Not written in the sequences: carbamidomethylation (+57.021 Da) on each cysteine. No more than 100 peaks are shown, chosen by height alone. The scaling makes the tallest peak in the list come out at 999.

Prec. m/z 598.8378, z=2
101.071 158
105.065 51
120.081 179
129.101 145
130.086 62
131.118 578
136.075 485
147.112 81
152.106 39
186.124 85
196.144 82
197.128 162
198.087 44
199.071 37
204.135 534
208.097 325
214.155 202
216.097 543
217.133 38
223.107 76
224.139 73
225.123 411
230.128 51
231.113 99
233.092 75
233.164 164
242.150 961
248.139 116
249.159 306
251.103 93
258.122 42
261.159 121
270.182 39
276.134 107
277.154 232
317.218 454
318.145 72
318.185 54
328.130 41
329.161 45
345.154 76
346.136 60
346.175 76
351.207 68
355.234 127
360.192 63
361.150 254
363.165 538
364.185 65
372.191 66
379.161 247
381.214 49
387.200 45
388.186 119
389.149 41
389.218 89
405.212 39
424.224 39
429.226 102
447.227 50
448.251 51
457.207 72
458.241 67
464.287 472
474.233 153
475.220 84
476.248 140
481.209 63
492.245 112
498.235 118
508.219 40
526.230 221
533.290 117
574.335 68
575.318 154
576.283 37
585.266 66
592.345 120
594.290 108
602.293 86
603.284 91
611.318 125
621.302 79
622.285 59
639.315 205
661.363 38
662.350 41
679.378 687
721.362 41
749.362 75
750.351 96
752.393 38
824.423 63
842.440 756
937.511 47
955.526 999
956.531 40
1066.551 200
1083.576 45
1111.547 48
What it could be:
- LQLYSQFLGK	99%
Modifications: none
Elemental formula: C57H89N13O15
Calculated monoisotopic mass: 1195.6601 Da
Share of listed intensity explained: 73%
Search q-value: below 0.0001
Measured neutral mass: 1195.661 Da
Peak identities: 147.112: y1, 204.135: y2, 317.218: y3, 464.287: y4, 592.345: y5, 679.378: y6, 842.440: y7, 955.526: y8, 1083.576: y9, 242.150: b2, 355.234: b3, 129.101: y1-H2O, 130.086: y1-NH3, 186.124: y2-H2O, 575.318: y5-NH3, 661.363: y6-H2O, 662.350: y6-NH3, 824.423: y7-H2O, 937.511: y8-H2O, 1066.551: y9-NH3, 533.290: y9-H2O(2+), 224.139: b2-H2O, 225.123: b2-NH3, 214.155: a2, 198.087: int. SQ-H2O, 216.097: int. SQ, 223.107: int. YS-CO, 233.092: int. YS-H2O, 233.164: int. FL-CO, 248.139: int. QF-CO, 249.159: int. LY-CO, 251.103: int. YS, 261.159: int. FL, 276.134: int. QF, 277.154: int. LY, 345.154: int. SQF-H2O, 346.175: int. LYS-H2O, 361.150: int. YSQ-H2O, 363.165: int. SQF, 364.185: int. LYS, 379.161: int. YSQ, 389.218: int. QFL, 405.212: int. QLY, 476.248: int. SQFL, 492.245: int. QLYS, 526.230: int. YSQF, 101.071: imm. Q, 120.081: imm. F, 136.075: imm. Y, 956.531: y8 13C

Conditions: In terms of species, the sample is from Oryctolagus cuniculus cuniculus. Experimental condition: strain: paternal line R; material: spermatozoa. The digestion used trypsin. Instrument = TripleTOF 5600.